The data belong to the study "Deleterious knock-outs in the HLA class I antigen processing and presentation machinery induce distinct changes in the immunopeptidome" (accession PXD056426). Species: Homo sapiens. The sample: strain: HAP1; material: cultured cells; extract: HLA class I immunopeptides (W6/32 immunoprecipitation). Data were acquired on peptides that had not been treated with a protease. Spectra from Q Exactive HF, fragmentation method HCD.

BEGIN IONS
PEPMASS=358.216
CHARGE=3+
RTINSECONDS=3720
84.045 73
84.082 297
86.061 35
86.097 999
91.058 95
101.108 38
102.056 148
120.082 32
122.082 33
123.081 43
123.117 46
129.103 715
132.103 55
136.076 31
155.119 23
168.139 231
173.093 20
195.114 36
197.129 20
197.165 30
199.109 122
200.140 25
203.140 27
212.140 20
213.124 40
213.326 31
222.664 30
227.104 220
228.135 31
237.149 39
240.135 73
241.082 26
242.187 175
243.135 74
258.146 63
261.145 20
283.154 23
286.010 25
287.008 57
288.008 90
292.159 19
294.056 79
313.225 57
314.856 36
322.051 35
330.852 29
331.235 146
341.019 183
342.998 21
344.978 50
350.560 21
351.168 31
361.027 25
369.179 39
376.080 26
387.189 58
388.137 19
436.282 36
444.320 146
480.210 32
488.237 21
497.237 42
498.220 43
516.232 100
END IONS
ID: KEEEILKAL
Estimated confidence: confident, 99%
Mods: none
Elemental formula: C48H85N11O16
Calculated monoisotopic mass: 1071.6176 Da
Explained intensity: 44%
Bond coverage: 7 of 8
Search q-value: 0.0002
Taxon: Homo sapiens
Neutral mass: 1071.626 Da
Order not fixed by the main ion series: K1-E2
What each peak is: 84.045 Imm-E-H2O, 84.082 Imm-K-NH3, 86.097 Imm-L/I, 101.108 a1, 102.056 Imm-E, 132.103 y1, 203.140 y2, 222.664 y4++, 240.135 b2-H2O, 258.146 b2, 313.225 y3-H2O, 331.235 y3, 369.179 b3-H2O, 387.189 b3, 388.137 internal-EEE, 444.320 y4, 488.237 a4, 498.220 b4-H2O, 516.232 b4